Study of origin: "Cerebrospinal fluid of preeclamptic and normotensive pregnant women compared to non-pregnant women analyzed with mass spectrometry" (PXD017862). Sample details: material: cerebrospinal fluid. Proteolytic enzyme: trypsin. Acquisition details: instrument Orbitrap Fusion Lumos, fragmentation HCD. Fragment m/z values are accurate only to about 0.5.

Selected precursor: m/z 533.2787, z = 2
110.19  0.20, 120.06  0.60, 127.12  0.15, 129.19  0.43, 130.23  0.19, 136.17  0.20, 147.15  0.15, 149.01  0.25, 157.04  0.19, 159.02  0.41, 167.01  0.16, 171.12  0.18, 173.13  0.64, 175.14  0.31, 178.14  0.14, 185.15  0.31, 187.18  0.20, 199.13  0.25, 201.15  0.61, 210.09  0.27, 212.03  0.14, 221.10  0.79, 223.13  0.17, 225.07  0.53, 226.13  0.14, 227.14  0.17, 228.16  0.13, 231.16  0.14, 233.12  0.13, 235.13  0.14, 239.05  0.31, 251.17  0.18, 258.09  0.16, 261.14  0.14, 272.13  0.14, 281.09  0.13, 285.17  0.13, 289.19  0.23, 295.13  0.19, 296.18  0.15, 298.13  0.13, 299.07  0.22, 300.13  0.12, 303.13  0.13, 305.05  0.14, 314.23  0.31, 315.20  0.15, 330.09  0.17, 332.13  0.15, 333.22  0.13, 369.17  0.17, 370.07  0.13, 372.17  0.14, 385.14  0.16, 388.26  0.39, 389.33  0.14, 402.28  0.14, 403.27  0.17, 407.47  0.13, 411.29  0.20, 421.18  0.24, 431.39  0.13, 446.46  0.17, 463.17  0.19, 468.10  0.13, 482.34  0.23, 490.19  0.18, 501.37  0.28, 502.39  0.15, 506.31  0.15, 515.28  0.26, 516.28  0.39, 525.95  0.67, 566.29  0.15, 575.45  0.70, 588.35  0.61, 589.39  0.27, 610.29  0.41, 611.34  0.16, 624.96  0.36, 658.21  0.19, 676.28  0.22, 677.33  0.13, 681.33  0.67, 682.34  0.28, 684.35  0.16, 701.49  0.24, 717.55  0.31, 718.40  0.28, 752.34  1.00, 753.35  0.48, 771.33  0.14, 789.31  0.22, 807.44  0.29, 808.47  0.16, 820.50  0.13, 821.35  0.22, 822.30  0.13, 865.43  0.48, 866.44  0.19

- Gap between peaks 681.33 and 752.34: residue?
  For a gap of 71.01, the match is alanine (A), with residue mass 71.04.

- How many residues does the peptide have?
  10 residues in total.

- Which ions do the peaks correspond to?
  175.14 is y1 +R, 303.13 is y2 +Q, 463.17 is y4 +CG, 610.29 is y5 +F, 681.33 is y6 +A, 752.34 is y7 +A, 865.43 is y8 +I, 201.15 is b2 +SL, 314.23 is b3 +I, 285.17 is y2-H2O, 173.13 is a2, 120.06 is imm(F), 611.34 is y5+i, 682.34 is y6+i, 753.35 is y7+i, 866.44 is y8+i

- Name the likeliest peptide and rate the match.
  1) SLIAAFCGQR (99%)

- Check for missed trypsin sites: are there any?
  Missed cleavages: none.